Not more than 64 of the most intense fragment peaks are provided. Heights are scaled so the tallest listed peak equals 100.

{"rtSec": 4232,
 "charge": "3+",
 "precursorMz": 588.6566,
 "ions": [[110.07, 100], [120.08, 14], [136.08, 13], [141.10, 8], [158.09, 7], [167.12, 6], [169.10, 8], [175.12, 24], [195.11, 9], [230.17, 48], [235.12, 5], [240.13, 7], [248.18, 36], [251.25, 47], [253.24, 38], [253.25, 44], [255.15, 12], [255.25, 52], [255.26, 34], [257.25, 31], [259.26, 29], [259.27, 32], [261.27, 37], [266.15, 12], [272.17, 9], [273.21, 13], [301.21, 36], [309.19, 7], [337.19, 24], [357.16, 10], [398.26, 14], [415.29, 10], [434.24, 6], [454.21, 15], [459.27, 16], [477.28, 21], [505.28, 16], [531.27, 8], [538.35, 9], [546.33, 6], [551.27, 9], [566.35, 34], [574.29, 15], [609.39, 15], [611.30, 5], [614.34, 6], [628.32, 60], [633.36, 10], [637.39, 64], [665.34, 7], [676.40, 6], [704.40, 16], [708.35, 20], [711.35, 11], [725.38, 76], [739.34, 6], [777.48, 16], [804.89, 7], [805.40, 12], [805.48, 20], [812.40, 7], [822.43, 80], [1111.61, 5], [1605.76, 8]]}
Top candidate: (+229.16)-APPAAPAHPPPMQPR, probability 99%
Modifications: a TMT 6/10/11-plex tag on the N-terminus; Molecular formula: C77[13C]4H127N22[15N]O19S; Calculated monoisotopic mass: 1762.9504 Da; Intensity explained: 59%; Bond coverage: 11 of 14; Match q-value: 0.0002; From protein: Uncharacterized protein (MGAL_10B019415, A0A8B6ESE6); Location: 43-57; Taxon: Mytilus galloprovincialis; Neutral mass: 1762.948 Da; Order taken from the database: P3-A4, P6-A7, M12-Q13
Labelled peaks:
* 110.07 = immonium H
* 822.43 = y7
* 725.38 = y6
* 637.39 = b5
* 628.32 = y5
* 230.17 = tag ion
* 301.21 = b1
* 566.35 = b4
* 337.19 = int(PPAA)
* 175.12 = y1
* 805.48 = b7
* 708.35 = y6-NH3
* 505.28 = int(PPAAPA)
* 777.48 = a7
* 454.21 = int(PPMQ)
* 609.39 = a5
* 398.26 = b2
* 273.21 = a1
* 805.40 = y7-NH3
* 255.15 = y2-NH3
* 266.15 = int(PPA)
* 357.16 = int(PMQ)
* 538.35 = a4
* 195.11 = int(PP)
* 551.27 = int(PPPMQ)
* 272.17 = y2
* 169.10 = int(PA)
* 531.27 = y4
* 141.10 = int(PA-CO)
* 240.13 = int(PAA)
* 158.09 = y1-NH3
* 167.12 = int(PP-CO)
* 434.24 = int(PPAAP)
* 611.30 = y5-NH3
* 235.12 = int(HP)

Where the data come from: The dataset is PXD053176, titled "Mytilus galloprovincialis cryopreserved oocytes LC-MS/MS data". Sample from Mytilus galloprovincialis. Protease used: trypsin. Instrument = LTQ Orbitrap Elite.